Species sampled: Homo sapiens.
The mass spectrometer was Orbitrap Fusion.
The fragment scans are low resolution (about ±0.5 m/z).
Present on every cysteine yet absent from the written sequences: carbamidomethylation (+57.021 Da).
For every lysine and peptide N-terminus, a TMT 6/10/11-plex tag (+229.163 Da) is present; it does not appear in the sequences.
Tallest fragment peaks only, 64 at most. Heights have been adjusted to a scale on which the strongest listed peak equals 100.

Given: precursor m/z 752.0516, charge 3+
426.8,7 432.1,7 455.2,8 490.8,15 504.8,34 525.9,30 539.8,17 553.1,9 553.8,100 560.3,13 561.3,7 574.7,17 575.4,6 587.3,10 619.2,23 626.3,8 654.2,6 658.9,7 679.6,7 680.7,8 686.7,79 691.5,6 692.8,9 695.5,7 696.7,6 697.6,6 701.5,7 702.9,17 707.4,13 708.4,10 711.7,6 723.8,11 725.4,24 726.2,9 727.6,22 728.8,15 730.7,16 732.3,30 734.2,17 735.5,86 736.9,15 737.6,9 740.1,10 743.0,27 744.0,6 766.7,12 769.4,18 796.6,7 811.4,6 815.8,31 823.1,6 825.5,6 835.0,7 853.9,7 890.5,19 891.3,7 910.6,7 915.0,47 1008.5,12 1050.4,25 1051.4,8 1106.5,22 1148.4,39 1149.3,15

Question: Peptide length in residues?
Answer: Number of residues: 16.

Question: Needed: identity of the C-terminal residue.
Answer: Arginine [R].

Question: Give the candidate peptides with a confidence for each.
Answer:
1. KPS(ph)VGVPPPAS(ph)PSYPR (firm, 98%)

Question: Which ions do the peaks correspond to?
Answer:
b4-H3PO4^2+ 426.8
b5-H3PO4^2+ 455.2
y10-H3PO4^2+ or y9^2+ 525.9
b6^2+ 553.8
y10^2+ 574.7
b1 587.3
y5 619.2
y14-H3PO4^2+ 736.9
b11-H3PO4^2+ 769.4
b13^2+ 910.6
b6-H3PO4 1008.5
y10-H3PO4 1050.4
b6 1106.5
y10 1148.4
y10 M+1 1149.3

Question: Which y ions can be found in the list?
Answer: y5 and y10.